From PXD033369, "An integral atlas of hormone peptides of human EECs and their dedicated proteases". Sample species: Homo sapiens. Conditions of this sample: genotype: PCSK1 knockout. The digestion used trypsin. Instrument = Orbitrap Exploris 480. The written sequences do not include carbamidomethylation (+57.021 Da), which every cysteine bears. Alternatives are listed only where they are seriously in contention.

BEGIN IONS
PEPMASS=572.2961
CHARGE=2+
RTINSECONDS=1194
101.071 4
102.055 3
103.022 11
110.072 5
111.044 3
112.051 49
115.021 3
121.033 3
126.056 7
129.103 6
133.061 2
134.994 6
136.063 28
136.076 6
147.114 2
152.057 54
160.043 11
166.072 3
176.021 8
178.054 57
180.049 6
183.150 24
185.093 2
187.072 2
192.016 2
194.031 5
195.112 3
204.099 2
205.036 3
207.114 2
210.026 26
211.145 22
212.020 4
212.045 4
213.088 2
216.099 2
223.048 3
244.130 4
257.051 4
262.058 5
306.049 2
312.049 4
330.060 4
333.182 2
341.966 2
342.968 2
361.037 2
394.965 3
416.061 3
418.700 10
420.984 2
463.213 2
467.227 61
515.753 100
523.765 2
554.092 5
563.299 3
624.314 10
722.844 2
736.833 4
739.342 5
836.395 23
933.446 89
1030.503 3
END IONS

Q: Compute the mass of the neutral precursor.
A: Multiplying (m/z − 1.00728) by 2 gives a neutral mass of 1142.578 Da.

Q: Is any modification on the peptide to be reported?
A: No reportable modification.

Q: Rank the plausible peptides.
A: IPPPDYGAASR 99%

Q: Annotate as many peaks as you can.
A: 136.076 -> immonium Y; 183.150 -> a2; 185.093 -> internal PD-CO; 195.112 -> internal PP; 211.145 -> b2; 213.088 -> internal PD; 418.700 -> y8²⁺; 467.227 -> y9²⁺; 515.753 -> y10²⁺; 624.314 -> y6; 739.342 -> y7; 836.395 -> y8; 933.446 -> y9; 1030.503 -> y10